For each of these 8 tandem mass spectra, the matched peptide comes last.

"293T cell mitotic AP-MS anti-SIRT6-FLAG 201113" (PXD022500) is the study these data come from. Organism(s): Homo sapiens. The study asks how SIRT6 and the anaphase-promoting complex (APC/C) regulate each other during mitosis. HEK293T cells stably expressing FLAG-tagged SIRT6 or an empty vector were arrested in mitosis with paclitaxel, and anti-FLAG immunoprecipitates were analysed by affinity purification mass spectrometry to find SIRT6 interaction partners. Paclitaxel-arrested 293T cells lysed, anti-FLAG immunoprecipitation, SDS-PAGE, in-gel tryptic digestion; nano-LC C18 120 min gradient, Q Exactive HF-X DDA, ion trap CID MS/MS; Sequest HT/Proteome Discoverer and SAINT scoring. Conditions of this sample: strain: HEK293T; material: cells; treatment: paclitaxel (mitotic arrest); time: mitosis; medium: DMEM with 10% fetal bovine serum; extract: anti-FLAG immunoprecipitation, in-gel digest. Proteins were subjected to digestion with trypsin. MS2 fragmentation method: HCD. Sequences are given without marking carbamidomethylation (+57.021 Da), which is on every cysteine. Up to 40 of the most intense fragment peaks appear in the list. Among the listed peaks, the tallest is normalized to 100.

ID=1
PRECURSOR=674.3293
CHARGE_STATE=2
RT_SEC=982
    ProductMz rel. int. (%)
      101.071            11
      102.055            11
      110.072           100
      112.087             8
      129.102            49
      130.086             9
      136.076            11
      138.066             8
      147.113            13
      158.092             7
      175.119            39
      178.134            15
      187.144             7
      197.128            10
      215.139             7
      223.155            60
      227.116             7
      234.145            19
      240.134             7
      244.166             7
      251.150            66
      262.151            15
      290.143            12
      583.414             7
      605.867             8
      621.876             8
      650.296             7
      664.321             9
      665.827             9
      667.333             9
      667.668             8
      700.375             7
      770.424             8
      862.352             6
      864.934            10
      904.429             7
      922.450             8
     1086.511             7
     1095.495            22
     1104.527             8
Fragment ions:
y1	175.12
y2	262.15
y8	904.43
y10	1104.53
b10	1086.51
y1-17	158.09
b2-17	227.12
precursor-17(2+)	665.83
Imm-E	102.06
Imm-R-17	112.09
Best candidate: SRAEAALEEESR, very likely, 90%

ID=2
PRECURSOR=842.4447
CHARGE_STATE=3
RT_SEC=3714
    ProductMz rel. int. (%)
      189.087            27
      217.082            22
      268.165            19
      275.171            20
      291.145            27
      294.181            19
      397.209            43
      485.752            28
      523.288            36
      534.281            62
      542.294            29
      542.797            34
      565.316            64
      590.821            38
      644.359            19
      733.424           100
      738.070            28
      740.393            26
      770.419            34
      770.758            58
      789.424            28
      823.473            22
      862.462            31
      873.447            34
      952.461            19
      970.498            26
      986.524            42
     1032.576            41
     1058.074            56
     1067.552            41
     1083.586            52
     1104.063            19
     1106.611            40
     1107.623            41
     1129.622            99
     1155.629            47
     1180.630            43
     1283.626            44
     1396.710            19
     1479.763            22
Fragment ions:
y3	275.17
y5	523.29
y7	733.42
y8	862.46
y10	1032.58
y11	1129.62
y11(2+)	565.32
y19(2+)	1058.07
y20(2+)	1106.61
y20(3+)	738.07
y21(3+)	770.42
b2	217.08
b11	1283.63
b12	1396.71
a2	189.09
internal IPG	268.17
internal EIPG	397.21
y21(3+) M+1	770.76
Best candidate: SEPPPLDRVYEIPGLEPITFAGK, very likely, 90%

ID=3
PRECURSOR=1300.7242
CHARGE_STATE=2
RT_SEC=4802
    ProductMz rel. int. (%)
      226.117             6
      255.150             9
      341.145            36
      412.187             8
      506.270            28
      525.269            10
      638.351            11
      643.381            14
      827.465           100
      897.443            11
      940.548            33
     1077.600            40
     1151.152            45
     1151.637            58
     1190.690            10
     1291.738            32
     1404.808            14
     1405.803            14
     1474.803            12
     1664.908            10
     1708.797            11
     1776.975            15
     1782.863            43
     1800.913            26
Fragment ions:
y6	643.38
y8	827.47
y9	940.55
y10	1077.60
y11	1190.69
y12	1291.74
y13	1404.81
y16	1776.98
y22(2+)	1151.15
internal PAG	226.12
internal PAGD	341.15
internal PAGDAL	525.27
y13 M+1	1405.80
Best candidate: WLPAGDALLQMITIHLPSPVTAQK, very likely, 90%

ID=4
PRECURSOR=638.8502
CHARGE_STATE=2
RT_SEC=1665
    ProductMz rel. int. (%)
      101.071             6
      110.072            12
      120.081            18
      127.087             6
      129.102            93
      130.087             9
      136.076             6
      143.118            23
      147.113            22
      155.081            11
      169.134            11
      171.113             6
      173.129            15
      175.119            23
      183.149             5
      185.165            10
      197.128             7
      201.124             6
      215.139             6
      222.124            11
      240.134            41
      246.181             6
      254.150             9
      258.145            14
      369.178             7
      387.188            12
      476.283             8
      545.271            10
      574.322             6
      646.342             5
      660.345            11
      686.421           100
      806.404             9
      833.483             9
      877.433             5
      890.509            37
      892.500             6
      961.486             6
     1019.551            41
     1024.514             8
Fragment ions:
y1	175.12
y4	476.28
y6	686.42
y7	833.48
y8	890.51
y9	1019.55
y10(2+)	574.32
b2	258.15
b3	387.19
b2-18	240.13
b3-18	369.18
internal SL-28	173.13
internal IT-18	197.13
internal SL	201.12
internal IT	215.14
Imm-F	120.08
Best candidate: EKEGFPITSLR, near certain, 99%

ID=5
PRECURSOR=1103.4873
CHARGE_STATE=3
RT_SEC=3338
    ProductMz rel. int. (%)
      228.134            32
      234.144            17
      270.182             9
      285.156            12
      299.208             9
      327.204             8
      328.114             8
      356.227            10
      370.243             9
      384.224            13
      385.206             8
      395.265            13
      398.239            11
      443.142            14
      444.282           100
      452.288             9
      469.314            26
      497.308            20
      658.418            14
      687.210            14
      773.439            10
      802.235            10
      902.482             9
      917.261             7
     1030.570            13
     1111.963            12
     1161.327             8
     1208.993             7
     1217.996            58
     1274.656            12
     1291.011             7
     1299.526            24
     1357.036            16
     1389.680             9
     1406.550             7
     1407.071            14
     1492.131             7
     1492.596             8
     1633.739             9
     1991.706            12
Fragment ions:
y2	234.14
y4	444.28
y6	658.42
y7	773.44
y8	902.48
y9	1030.57
y11	1274.66
y12	1389.68
y14	1633.74
y19(2+)	1111.96
y21(2+)	1218.00
y22(2+)	1299.53
y23(2+)	1357.04
y24(2+)	1406.55
b3	228.13
b4	327.20
b5	384.22
b6	497.31
y5-18(2+)	270.18
y21-18(2+)	1208.99
y22-17(2+)	1291.01
a4	299.21
a5	356.23
a6	469.31
internal PDD	328.11
internal GLVD	385.21
internal PDDD	443.14
internal PDDDED	687.21
Best candidate: GGLVGLVDYPDDDEDDDEDEDKEDTLPLSK, near certain, 99%

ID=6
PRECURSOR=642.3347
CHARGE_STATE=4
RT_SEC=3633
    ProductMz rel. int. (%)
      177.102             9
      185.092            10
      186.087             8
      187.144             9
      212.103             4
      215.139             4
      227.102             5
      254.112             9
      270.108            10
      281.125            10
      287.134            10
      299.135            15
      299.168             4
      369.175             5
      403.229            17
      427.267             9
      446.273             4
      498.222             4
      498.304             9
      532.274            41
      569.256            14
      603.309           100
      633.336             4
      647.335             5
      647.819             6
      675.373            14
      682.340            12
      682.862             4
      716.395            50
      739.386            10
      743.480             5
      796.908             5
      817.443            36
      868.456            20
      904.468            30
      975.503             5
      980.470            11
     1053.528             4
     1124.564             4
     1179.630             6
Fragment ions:
y3	403.23
y4	532.27
y5	603.31
y6	716.40
y7	817.44
y8	904.47
y9	975.50
b3	212.10
b4	299.14
b11	980.47
b16(2+)	739.39
y2-17	287.13
b4-18	281.13
internal PS	185.09
internal NA	186.09
internal TL-28	187.14
internal TL	215.14
internal PGD	270.11
internal PGDV	369.18
internal AIKN	427.27
internal PGDVE	498.22
internal PGDVEA	569.26
Best candidate: GGPSPGDVEAIKNAIANASTLAEVER, very likely, 90%

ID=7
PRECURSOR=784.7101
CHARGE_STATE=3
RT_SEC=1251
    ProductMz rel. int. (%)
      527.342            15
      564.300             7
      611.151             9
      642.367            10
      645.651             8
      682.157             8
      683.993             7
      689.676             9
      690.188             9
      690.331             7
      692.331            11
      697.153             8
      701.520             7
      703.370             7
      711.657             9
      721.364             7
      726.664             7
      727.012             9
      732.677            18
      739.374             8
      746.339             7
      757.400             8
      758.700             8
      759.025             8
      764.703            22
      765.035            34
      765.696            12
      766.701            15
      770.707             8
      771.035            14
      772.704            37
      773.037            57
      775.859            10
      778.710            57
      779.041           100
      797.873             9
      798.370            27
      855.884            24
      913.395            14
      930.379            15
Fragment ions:
y4	527.34
y5	642.37
y6	757.40
b8	930.38
b12(2+)	692.33
b14(2+)	798.37
b15(2+)	855.88
b16(2+)	913.40
y12-17(2+)	703.37
precursor-18(3+)	778.71
precursor-17(3+)	779.04
Best candidate: LGDDEDREPSLRPDDDRVPR, very likely, 90%

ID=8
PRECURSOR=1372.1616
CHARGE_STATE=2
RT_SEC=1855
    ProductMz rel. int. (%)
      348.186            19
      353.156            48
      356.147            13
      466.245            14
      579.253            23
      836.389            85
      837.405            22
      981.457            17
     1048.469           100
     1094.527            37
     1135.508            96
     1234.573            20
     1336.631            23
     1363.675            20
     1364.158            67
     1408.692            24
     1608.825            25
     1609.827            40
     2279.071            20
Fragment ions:
y4	348.19
y6	579.25
y9	836.39
y11	1048.47
y12	1135.51
y13	1234.57
b3	353.16
b4	466.25
b9	981.46
b10	1094.53
b13	1408.69
b15	1608.83
b15 M+1	1609.83
Best candidate: TNHIGHTGYLNTVTVSPDGSLCASGGK, very likely, 90%